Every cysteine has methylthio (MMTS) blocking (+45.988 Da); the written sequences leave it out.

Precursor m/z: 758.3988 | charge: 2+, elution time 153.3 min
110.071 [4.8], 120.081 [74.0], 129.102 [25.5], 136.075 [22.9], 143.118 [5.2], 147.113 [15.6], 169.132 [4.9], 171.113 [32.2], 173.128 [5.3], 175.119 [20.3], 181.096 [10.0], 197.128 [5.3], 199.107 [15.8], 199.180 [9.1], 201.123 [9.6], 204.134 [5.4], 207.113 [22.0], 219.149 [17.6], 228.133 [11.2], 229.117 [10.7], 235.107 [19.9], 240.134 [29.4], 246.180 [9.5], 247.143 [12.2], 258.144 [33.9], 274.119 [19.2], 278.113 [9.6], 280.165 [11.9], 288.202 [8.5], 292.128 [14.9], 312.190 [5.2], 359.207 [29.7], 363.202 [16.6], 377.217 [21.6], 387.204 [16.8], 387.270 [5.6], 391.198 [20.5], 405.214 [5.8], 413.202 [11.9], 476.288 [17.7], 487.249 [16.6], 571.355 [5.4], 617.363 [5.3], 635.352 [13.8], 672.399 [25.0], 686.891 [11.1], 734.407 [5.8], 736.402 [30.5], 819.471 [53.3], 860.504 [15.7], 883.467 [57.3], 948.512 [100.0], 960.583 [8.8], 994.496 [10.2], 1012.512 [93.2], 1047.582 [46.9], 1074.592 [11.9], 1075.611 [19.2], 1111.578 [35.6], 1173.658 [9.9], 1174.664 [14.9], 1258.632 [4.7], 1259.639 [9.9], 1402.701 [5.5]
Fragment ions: 120.08 [Imm-F], 143.12 [a2], 171.11 [b2], 175.12 [y1], 240.13 [b3-H2O], 258.14 [b3], 274.12 [int(GSF-H2O)], 288.20 [y2], 292.13 [int(GSF)], 377.22 [a4], 387.20 [b4-H2O], 387.27 [y3], 391.20 [int(GSFV)], 405.21 [b4], 571.36 [y5-CH4SO], 635.35 [y5], 672.40 [y6-CH4SO], 736.40 [y6], 819.47 [y7-CH4SO], 883.47 [y7], 948.51 [y8-CH4SO], 994.50 [y8-H2O], 1012.51 [y8], 1047.58 [y9-CH4SO], 1111.58 [y9], 1402.70 [y12]
Top hit: LGSFVEFTTM[Oxidation]VLR, probability 0.99
PTMs: oxidation on M10
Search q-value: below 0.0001
Protein match: E4 ubiquitin-protein ligase UFD2 (UFD2, P54860)
Organism: Saccharomyces cerevisiae
Order taken from the database: T9-M10

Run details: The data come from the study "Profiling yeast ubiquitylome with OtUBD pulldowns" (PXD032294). Sample organism: Saccharomyces cerevisiae. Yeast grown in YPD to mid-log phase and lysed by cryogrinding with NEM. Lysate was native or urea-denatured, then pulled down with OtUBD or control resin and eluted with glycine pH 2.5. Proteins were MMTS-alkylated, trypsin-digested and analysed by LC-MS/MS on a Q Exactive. The protease here was trypsin. Which instrument? Q Exactive.